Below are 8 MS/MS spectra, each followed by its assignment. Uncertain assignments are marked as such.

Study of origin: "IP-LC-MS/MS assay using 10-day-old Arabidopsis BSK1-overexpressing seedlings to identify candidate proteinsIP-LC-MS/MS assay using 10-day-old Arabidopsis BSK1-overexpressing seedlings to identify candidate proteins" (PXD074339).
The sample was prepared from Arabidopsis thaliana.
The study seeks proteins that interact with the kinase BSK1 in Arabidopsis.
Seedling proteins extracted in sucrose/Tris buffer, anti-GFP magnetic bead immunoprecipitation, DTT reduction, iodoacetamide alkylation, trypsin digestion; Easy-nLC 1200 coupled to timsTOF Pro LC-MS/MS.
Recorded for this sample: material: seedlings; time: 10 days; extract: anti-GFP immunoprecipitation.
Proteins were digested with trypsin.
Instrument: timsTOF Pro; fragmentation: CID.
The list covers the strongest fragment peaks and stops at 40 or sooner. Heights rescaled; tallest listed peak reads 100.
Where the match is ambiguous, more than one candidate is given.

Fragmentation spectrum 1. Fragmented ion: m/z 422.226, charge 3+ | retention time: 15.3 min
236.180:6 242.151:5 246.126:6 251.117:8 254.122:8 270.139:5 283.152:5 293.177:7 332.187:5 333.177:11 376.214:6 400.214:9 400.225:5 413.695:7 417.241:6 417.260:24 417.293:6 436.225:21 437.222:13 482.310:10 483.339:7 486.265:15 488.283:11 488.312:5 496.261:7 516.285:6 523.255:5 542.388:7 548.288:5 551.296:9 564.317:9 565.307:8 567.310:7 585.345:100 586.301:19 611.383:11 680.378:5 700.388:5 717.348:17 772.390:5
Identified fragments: y3 (417.241); y4 (488.283); y5 (585.345); y5 2+ (293.177); b3 (437.222); b4 (565.307); y3-NH3 (400.214); b4-NH3 (548.288)
Putative peptide: [Carbamidomethyl]-HIEKDPALER (less likely); else HIE[Carbamidomethyl]KDPALER (less likely); else H[Carbamidomethyl]IEKDPALER (less likely)

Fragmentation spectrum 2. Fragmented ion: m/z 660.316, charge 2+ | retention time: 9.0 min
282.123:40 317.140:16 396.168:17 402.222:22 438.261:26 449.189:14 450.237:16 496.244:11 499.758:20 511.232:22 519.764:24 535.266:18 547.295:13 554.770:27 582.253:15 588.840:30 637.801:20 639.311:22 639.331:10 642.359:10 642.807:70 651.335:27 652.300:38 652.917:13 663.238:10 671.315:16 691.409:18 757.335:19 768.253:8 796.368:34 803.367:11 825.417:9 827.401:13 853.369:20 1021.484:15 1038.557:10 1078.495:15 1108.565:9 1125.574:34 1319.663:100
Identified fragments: no assignments
Putative peptide: unidentified

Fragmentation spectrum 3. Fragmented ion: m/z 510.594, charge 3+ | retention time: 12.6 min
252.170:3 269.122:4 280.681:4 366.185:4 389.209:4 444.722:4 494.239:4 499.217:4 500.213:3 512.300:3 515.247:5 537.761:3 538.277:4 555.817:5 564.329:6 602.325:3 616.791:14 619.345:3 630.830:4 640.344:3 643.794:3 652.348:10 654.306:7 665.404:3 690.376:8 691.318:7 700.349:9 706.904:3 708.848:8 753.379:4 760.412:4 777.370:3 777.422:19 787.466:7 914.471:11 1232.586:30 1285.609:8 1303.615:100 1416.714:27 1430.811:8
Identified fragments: y4 (619.345); y5 (690.376); y6 2+ (389.209); y7 (914.471); y8 2+ (537.761); y10 (1232.586); y10 2+ (616.791); y11 (1303.615); y12 (1416.714); y12 2+ (708.848); b7 (753.379); y11-H2O (1285.609); y11-NH3 2+ (643.794)
Putative peptide: ILAGTC[Carbamidomethyl]HSAK[Carbamidomethyl]MQR (about even); else ILAGTC[Carbamidomethyl]HSAKM[Carbamidomethyl]QR (less likely)

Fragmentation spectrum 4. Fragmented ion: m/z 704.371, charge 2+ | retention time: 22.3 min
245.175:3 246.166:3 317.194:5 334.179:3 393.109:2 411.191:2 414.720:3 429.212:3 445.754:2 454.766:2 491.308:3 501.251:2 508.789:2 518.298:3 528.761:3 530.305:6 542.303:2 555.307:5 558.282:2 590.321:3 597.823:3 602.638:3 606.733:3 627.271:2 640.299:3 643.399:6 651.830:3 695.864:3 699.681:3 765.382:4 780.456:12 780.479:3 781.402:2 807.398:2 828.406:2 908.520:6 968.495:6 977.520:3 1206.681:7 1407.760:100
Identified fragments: y3 (317.194); y5 (530.305); y6 (643.399); y7 (780.456); y8 (908.520); y8 2+ (454.766); b4 (429.212); b9 (977.520); b4-H2O (411.191); precursor-NH3 2+ (695.864); precursor (1407.760)
Putative peptide: AEVEAQHIVNAAR (almost certain)

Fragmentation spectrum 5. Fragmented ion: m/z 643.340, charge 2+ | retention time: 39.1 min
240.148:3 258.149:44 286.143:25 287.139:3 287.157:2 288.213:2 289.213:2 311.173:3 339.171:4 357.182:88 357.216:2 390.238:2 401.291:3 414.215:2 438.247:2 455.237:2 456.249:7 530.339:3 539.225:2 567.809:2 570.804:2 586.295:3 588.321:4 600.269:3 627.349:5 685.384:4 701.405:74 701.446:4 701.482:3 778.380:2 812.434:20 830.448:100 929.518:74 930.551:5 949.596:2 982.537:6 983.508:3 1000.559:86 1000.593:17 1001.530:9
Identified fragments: y3 (401.291); y4 (530.339); y6 (701.405); y7 (830.448); y8 (929.518); y9 (1000.559); b2 (286.143); b3 (357.182); b4 (456.249); y5-NH3 (627.349); y7-H2O (812.434); y9-H2O (982.537); b3-H2O (339.171); b4-H2O (438.247); a2 (258.149)
Putative peptide: [Carbamidomethyl]-DLAVEGNEIIR (about even); else D[Carbamidomethyl]LAVEGNEIIR (less likely)

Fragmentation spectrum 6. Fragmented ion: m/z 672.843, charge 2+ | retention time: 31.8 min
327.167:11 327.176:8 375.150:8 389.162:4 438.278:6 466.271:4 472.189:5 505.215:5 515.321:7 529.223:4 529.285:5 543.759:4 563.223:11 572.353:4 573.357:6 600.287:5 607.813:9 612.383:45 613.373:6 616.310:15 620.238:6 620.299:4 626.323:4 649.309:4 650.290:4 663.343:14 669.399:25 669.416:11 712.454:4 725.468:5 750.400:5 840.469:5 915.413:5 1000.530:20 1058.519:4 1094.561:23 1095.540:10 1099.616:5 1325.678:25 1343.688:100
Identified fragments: y5 (515.321); y6 (612.383); y7 (725.468); y9 (1000.530); y10 (1099.616); b4 (505.215); b5 (620.238); b3-H2O (327.167); int PPTGL (466.271)
Putative peptide: [Carbamidomethyl]-STVC[Carbamidomethyl]DIPPTGLK (about even)

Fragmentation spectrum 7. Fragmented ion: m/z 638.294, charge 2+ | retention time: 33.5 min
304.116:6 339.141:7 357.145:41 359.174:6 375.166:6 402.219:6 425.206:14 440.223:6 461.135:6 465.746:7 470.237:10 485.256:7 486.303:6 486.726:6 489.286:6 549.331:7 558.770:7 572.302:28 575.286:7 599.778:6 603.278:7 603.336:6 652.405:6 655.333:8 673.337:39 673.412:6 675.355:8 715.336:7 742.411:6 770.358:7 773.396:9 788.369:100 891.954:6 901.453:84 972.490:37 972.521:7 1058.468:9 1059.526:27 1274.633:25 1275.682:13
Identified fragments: y3 (485.256); y5 (673.337); y6 (788.369); y7 (901.453); y8 (972.490); y9 (1059.526); b3 (304.116); y5-H2O (655.333); y6-H2O (770.358); b4-H2O (357.145)
Putative peptide: SESAIDTSYFR (almost certain)

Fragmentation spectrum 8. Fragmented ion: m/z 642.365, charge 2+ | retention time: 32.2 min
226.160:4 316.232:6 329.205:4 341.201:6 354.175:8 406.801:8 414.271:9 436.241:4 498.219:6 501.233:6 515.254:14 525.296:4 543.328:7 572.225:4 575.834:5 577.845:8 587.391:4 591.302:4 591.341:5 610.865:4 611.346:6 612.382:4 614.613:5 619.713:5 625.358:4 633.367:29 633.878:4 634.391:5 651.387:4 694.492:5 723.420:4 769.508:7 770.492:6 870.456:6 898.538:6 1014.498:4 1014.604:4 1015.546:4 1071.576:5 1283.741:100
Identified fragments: y4 (414.271); y8 (898.538); y10 2+ (577.845); b4 (515.254); b7 (870.456); y5-H2O (525.296); b4-NH3 (498.219); precursor-H2O 2+ (633.367)
Putative peptide: EAK[Carbamidomethyl]ELIEGLPK (less likely)